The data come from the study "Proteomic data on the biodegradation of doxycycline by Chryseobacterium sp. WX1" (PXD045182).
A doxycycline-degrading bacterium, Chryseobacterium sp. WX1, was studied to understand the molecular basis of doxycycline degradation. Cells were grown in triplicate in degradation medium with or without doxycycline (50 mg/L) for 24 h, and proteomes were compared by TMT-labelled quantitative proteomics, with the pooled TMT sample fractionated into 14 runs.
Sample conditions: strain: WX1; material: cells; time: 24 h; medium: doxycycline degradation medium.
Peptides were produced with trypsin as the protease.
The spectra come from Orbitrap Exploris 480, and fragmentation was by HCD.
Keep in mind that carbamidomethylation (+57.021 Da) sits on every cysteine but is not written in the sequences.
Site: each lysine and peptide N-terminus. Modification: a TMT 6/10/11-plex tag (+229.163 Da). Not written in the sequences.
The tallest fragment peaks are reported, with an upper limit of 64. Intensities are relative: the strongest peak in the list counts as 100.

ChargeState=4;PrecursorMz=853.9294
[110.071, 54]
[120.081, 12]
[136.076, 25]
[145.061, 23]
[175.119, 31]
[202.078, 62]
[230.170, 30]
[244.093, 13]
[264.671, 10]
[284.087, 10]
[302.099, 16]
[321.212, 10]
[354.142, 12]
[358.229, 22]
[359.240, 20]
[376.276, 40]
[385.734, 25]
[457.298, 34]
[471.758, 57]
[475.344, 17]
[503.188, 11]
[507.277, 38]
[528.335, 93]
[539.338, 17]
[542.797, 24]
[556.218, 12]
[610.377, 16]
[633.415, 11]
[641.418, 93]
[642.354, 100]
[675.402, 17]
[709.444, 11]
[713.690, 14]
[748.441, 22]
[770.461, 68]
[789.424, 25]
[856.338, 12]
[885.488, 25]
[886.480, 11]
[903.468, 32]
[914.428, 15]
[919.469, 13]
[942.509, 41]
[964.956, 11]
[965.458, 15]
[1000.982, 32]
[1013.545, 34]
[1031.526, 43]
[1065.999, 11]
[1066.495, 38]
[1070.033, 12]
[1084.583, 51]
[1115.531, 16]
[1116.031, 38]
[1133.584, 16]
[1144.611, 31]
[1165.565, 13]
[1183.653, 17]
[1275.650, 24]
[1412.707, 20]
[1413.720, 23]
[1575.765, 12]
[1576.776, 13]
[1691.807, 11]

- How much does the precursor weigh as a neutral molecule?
  Subtract 1.00728 from the m/z and multiply the result by 4: 3411.688 Da.

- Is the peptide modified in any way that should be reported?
  Affirmative: deamidation on N6.

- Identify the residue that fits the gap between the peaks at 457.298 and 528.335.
  The gap equals 71.037 and corresponds to alanine (A), which has a residue mass of 71.037.

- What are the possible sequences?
  - QVALEN(deam)GAAVVMATHDYHMIQNFPGEAIR - 0.99

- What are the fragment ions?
  175.119 -> y1 | 359.240 -> y3 | 642.354 -> y6 | 789.424 -> y7 | 903.468 -> y8 | 1031.526 -> y9 | 1144.611 -> y10 | 1275.650 -> y11 | 1412.707 -> y12 | 1575.765 -> y13 | 914.428 -> y15(2+) | 964.956 -> y16(2+) | 1065.999 -> y18(2+) | 1115.531 -> y19(2+) | 358.229 -> b1 | 457.298 -> b2 | 528.335 -> b3 | 641.418 -> b4 | 770.461 -> b5 | 885.488 -> b6 | 942.509 -> b7 | 1013.545 -> b8 | 1084.583 -> b9 | 1183.653 -> b10 | 919.469 -> b16(2+) | 244.093 -> int N(deam)GA | 284.087 -> int EN(deam)G-H2O | 302.099 -> int EN(deam)G | 354.142 -> int THD | 110.071 -> imm. H | 120.081 -> imm. F | 136.076 -> imm. Y | 230.170 -> intact tag | 965.458 -> y16(2+) isotope | 1116.031 -> y19(2+) isotope | 1413.720 -> y12 isotope | 1576.776 -> y13 isotope

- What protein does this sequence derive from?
  Cell division ATP-binding protein FtsE (EG352_12800, A0AAD1DV90, Chryseobacterium indologenes), residues 192 to 220; the same sequence is also encoded elsewhere (other genes: 4).